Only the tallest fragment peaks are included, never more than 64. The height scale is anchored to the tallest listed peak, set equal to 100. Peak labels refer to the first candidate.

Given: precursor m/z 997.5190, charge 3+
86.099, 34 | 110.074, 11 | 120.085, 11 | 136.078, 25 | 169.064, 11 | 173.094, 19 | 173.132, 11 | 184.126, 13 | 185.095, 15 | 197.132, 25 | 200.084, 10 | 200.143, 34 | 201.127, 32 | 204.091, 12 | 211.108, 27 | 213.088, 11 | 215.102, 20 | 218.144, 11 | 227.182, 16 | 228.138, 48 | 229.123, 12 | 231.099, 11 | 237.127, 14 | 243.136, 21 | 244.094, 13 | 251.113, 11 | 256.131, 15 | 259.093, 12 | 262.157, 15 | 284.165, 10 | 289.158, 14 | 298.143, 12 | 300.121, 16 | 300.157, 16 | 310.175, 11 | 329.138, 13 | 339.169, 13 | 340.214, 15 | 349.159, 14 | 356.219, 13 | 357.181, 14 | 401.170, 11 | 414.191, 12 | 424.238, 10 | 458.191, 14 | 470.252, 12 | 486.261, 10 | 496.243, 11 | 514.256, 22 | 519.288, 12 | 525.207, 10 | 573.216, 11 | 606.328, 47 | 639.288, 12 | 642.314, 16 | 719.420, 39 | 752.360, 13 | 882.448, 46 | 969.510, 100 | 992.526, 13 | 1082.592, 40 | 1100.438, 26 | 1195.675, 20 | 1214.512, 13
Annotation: y9 at 969.510; y6 at 606.328; y10 at 1082.592; y7 at 719.420; Imm-L/I at 86.099; Imm-Y at 136.078; b5 at 514.256; y11 at 1195.675; b3 at 300.157; b6 at 642.314; int. NLE at 357.181; int. DDVQ at 458.191; int. NLE-H2O at 339.169; int. LEL at 356.219; y5 at 519.288; int. ADDV at 401.170; b5-H2O at 496.243; a5 at 486.261
Top candidate: LADDVQNGDGDIIINLELISYISSSGIR
Assignment confidence: highly likely, 90%
PTMs: none; Formula: C129H212N34O47; Calculated mass: 2989.5244 Da; Mass error: +3.6 ppm; Backbone bonds with an ion: 9 of 27; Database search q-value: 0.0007; Neutral mass: 2989.535 Da

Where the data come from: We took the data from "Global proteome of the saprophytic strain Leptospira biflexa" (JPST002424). Sample details: organism: Leptospira biflexa; strain: serovar Patoc strain Patoc 1 (Paris); fraction: gel section 11. Enzyme: trypsin. MS instrument: Q Exactive.